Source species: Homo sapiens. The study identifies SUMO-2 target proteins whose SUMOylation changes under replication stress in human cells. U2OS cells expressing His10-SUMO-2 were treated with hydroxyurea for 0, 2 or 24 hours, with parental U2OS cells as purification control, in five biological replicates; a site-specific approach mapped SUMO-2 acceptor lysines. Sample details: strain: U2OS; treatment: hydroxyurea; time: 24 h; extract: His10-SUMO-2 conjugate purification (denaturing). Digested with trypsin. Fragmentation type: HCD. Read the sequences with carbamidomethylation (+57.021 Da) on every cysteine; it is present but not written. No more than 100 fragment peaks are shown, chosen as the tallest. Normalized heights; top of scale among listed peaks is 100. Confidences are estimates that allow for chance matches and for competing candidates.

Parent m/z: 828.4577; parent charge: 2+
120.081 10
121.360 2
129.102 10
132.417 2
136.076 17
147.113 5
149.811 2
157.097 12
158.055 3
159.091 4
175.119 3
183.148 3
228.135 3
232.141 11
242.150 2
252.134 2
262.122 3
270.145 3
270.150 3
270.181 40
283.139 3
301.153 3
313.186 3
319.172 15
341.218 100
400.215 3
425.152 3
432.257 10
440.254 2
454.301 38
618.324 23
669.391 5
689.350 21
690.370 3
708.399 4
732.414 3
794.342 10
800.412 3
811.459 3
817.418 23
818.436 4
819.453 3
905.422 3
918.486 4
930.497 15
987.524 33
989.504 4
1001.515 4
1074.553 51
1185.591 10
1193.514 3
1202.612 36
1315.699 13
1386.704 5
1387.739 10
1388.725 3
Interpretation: [+43.0058]-IIALQSGLQAGELSGR (confidence 99%)
Chemical formula: C70H122N22O24
Monoisotopic mass: 1654.9002 Da
Error: +0.4 ppm
Cleavages seen: 14 of 15
Protein: Class E basic helix-loop-helix protein 40 (BHLHE40, O14503)
Residues: 118-133
Taxon: Homo sapiens
Observed mass: 1654.901 Da
Order not fixed by the main ion series: G11-E12
Fragment matches: 341.218 b3 | 1074.553 y11 | 270.181 b2 | 454.301 b4 | 1202.612 y12 | 987.524 y10 | 618.324 y6 | 817.418 y8 | 689.350 y7 | 319.172 y3 | 930.497 y9 | 1315.699 y13 | 157.097 b1 | 232.141 y2 | 432.257 y4 | 1185.591 y12-NH3 | 129.102 a1 | 669.391 b6 | 708.399 b7-H2O | 819.453 prec-H2O^2 | 175.119 y1 | 313.186 int(ALQ) | 242.150 int(LQ)